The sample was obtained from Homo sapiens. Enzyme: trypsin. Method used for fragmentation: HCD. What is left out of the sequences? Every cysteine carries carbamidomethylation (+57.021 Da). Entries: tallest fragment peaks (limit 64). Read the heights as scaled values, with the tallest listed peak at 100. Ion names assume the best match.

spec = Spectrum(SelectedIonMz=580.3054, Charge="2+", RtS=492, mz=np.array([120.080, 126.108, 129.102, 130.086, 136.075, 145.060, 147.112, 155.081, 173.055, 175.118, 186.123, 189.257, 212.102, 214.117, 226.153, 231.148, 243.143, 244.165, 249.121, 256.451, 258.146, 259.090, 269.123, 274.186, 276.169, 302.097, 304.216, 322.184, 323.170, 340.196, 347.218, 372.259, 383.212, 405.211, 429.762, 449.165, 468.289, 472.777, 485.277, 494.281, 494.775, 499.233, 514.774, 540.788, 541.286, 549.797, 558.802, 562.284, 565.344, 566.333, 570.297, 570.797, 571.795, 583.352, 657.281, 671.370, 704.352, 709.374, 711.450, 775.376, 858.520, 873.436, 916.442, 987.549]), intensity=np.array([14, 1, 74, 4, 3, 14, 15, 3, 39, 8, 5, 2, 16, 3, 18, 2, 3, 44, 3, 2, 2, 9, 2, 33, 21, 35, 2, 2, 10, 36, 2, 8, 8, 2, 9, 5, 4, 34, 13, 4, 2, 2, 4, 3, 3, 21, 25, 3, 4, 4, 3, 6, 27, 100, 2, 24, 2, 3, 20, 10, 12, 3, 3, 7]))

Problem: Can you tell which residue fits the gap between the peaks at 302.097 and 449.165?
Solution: Delta = 147.068; match: phenylalanine (F) (residue mass 147.068).

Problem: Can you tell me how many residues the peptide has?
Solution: Length: 9 residues.

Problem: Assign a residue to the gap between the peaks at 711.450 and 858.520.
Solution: The residue matching the gap of 147.070 is phenylalanine (F), residue mass 147.068.

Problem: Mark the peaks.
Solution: {"y1": 147.112, "y2": 244.165, "y3": 372.259, "y5": 583.352, "y6": 711.450, "y7": 858.520, "y7²⁺": 429.762, "y8": 987.549, "y8²⁺": 494.281, "b1": 173.055, "b2": 302.097, "b3": 449.165, "b7": 916.442, "y1-H2O": 129.102, "y1-NH3": 130.086, "y2-H2O": 226.153, "y4-H2O": 468.289, "y5-NH3": 566.333, "y8-H2O²⁺": 485.277, "b5-NH3": 657.281, "a1": 145.060, "p-NH3²⁺": 571.795, "int(PN)": 212.102, "int(NK)": 243.143, "int(FK)": 276.169, "int(KPN)": 340.196, "int(EFK)": 405.211, "immonium F": 120.080}

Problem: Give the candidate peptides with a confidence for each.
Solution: [+43.0058]-EEFKPNKPK
Estimated confidence: very high, 99%

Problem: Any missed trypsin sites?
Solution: Count: 0.

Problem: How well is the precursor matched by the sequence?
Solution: The calculated m/z comes out at 580.3089, for an error of -6.1 ppm.

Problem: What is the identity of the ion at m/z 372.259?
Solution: It is y3 at m/z 372.259: the last 3 residues (KPK), charge 1+.